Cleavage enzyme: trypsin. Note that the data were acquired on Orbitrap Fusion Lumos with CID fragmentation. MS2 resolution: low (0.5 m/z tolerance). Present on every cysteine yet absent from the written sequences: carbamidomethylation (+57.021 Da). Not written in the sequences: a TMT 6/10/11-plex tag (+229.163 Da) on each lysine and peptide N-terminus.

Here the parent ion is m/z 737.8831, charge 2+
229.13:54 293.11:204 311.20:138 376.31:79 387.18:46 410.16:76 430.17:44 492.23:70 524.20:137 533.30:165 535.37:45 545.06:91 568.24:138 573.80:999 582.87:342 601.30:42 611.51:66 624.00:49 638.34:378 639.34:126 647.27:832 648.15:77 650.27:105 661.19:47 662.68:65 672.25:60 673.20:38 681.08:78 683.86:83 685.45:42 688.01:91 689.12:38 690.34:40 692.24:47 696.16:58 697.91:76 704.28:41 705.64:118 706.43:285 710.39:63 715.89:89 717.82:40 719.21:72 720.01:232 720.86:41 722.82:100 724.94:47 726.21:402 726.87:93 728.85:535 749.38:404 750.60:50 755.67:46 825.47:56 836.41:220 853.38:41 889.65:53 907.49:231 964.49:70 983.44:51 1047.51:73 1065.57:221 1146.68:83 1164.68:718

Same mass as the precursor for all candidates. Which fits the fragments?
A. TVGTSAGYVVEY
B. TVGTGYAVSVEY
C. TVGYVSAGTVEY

TVGYVSAGTVEY, choice C. Matched b and y fragment ions: 7 for A, 5 for B and 14 for C.

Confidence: confident, 99%
Assignments: 311.20 y(2); 410.16 y(3); 568.24 y(5); 726.21 y(7); 825.47 y(8); 430.17 b(2); 650.27 b(4); 749.38 b(5); 836.41 b(6); 907.49 b(7); 964.49 b(8); 1065.57 b(9); 1164.68 b(10); 293.11 y(2)-H2O; 1047.51 b(9)-H2O; 1146.68 b(10)-H2O; 728.85 prec-H2O++